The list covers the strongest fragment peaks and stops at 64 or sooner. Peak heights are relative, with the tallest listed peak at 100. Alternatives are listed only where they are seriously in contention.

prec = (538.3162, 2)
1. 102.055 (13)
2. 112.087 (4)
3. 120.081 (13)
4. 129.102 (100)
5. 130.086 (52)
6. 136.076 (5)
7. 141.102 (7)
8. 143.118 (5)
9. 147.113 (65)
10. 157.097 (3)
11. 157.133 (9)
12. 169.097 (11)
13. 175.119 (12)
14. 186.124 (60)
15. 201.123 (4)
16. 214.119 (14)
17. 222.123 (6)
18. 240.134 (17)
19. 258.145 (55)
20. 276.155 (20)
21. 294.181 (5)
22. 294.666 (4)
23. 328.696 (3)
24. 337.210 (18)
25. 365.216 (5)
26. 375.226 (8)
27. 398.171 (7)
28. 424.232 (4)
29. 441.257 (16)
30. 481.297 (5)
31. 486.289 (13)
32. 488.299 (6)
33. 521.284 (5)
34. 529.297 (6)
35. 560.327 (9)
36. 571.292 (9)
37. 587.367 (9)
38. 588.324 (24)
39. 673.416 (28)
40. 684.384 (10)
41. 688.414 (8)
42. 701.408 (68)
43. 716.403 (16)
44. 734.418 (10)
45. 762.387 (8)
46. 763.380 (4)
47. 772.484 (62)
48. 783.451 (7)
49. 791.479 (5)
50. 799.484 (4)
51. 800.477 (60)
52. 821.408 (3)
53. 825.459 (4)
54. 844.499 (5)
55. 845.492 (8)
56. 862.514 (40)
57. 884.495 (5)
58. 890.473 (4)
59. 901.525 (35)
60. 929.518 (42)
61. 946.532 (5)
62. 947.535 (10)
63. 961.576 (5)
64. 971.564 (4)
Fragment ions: [(147.113, "y1"), (276.155, "y2"), (375.226, "y3"), (791.479, "y6"), (862.514, "y7"), (961.576, "y8"), (481.297, "y8²⁺"), (214.119, "b2"), (441.257, "b4"), (588.324, "b5"), (294.666, "b5²⁺"), (701.408, "b6"), (800.477, "b7"), (929.518, "b8"), (129.102, "y1-H2O"), (130.086, "y1-NH3"), (258.145, "y2-H2O"), (844.499, "y7-H2O"), (845.492, "y7-NH3"), (424.232, "b4-NH3"), (571.292, "b5-NH3"), (684.384, "b6-NH3"), (783.451, "b7-NH3"), (186.124, "a2"), (560.327, "a5"), (673.416, "a6"), (772.484, "a7"), (901.525, "a8"), (488.299, "int ARFL"), (102.055, "imm. E"), (112.087, "imm. R-NH3"), (120.081, "imm. F")]
Candidate: NVARFLVEK
Confidence: very high
PTMs: none | Calculated mass: 1074.6186 Da | Precursor mass error: -0.7 ppm | Bonds covered: 8 of 8 | Residues the ladder does not order: none

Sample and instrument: Sample conditions: run type: standard. Fragmentation method: HCD. Sample: chemically synthesised peptides.